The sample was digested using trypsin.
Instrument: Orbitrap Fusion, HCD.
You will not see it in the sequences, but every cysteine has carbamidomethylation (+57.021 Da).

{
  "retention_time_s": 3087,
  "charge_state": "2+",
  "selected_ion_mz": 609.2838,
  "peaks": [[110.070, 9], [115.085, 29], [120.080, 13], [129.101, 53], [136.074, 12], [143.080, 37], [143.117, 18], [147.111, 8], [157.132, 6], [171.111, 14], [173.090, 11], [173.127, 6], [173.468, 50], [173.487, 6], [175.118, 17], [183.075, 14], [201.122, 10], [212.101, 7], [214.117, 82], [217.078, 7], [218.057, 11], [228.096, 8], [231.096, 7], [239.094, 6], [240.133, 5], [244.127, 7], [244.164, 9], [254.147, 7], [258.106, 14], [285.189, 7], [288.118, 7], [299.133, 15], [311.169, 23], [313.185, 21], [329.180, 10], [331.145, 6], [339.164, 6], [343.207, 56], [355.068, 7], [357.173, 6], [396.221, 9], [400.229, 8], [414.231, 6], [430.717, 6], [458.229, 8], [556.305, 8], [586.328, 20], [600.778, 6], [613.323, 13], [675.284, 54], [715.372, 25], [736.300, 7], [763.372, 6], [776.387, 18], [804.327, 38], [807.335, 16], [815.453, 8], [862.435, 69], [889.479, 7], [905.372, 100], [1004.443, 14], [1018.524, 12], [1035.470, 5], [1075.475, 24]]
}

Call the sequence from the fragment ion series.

The uncharged mass of the precursor at m/z 609.2838 (2+) is 1216.553 Da.

y series, read from the C-terminus, starting from water plus a proton (19.018):
y1 175.118: +156.100 = R
y3 343.207: +168.089 = a gap (could be A + P, in either order)
y4 458.229: +115.022 = D
y6 675.284: +217.055 = a gap (could be C(+57.02) + G, in either order)
y7 804.327: +129.043 = E
y8 905.372: +101.045 = T
y9 1004.443: +99.071 = V
y10 1075.475: +71.032 = A
Going from the last y ion to the whole peptide (MH+): 142.09 = a mass that would fit A + A

Here is the b series, read from the N-terminus and starting from a proton (1.007):
b? 143.080: +142.073 = a mass that would fit A + A
b? 214.117: +71.037 = A
b? 313.185: +99.068 = V
b? 414.231: +101.046 = T

From these steps alone: [142.073 Da]AVTE[217.055 Da]D[168.089 Da]R.

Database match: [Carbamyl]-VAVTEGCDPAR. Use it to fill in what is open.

142.073 = [Carbamyl]-V (calculated 142.074)
217.055 = GC[Carbamidomethyl] (calculated 217.052)
168.089 = PA (calculated 168.090)
Its calculated mass is 1216.551 Da, and the precursor gives 1216.553.

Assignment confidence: highly likely
Explained peaks:
y1 +R 175.118
y3 +PA 343.207
y4 +D 458.229
y6 +GC 675.284
y7 +E 804.327
y8 +T 905.372
y9 +V 1004.443
y10 +A 1075.475
b1 +[Carbamyl]-V 143.080
b2 +A 214.117
b3 +V 313.185
b4 +T 414.231
b4-H2O 396.221
a1 115.085
a3 285.189
int AV-CO 143.117
int AV 171.111
int VT-CO 173.127
int VT 201.122
int GC 218.057
int TE 231.096
int TEG 288.118